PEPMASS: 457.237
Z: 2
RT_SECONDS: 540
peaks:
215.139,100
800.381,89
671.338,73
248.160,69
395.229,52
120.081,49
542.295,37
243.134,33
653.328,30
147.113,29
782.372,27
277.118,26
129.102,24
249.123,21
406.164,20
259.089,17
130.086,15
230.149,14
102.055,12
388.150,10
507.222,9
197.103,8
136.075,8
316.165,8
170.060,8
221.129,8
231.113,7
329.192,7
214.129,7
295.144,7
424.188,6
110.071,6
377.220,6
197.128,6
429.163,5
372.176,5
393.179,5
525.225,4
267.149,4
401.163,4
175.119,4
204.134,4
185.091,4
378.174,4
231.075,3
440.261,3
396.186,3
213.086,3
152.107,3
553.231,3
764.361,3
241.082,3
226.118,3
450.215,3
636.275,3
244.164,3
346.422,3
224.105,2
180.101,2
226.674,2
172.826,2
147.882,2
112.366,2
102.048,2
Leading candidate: LEEFFTK
ID confidence: uncertain
Other contenders: IEEFFTK [uncertain]
Mass alone cannot separate the I and L versions.
Measured neutral mass: 912.459 Da
Ions assigned, taking the likeliest candidate: 215.139 a2, 800.381 y6, 671.338 y5, 248.160 y2, 395.229 y3, 120.081 imm F, 542.295 y4, 243.134 b2, 653.328 y5-H2O, 147.113 y1, 782.372 y6-H2O, 277.118 internal-EF, 129.102 y1-H2O, 249.123 internal-FT, 406.164 internal-EEF, 130.086 y1-NH3, 230.149 y2-H2O, 102.055 imm E, 388.150 internal-EEF-H2O, 221.129 internal-FT-CO, 231.113 internal-FT-H2O, 295.144 internal-FF, 424.188 internal-EFF, 377.220 y3-H2O, 372.176 b3, 267.149 internal-FF-CO, 553.231 internal-EEFF

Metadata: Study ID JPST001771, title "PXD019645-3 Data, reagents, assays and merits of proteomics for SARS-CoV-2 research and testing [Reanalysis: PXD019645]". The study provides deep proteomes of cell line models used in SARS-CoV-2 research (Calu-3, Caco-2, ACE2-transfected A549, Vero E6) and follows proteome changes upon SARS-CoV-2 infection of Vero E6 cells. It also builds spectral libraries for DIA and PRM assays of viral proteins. The sample: material: cells. Digested with trypsin. Mass spectrometer: Orbitrap Fusion Lumos.